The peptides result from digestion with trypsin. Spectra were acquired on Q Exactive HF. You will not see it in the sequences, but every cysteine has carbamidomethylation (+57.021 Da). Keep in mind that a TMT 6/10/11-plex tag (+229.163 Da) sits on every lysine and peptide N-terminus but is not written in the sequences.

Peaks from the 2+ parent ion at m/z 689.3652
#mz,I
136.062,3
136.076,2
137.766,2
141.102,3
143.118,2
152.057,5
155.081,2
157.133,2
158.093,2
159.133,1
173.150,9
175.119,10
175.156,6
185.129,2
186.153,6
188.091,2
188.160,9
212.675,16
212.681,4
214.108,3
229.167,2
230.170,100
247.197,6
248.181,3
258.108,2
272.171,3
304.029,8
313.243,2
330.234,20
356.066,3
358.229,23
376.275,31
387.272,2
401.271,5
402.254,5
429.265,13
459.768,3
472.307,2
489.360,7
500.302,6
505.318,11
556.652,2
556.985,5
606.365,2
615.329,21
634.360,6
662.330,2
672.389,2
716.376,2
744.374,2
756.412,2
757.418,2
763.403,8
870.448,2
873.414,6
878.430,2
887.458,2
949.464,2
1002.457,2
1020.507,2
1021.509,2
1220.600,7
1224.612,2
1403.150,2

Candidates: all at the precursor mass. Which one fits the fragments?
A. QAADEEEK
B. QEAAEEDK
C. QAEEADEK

Candidate A: QAADEEEK.

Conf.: 99%
Assigned peaks: 376.275 (y1); 505.318 (y2); 634.360 (y3); 763.403 (y4); 878.430 (y5); 949.464 (y6); 1020.507 (y7); 358.229 (b1); 429.265 (b2); 500.302 (b3); 615.329 (b4); 744.374 (b5); 873.414 (b6); 1002.457 (b7); 330.234 (a1); 401.271 (a2); 472.307 (a3); 716.376 (a5); 258.108 (internal-AAD); 230.170 (tag ion)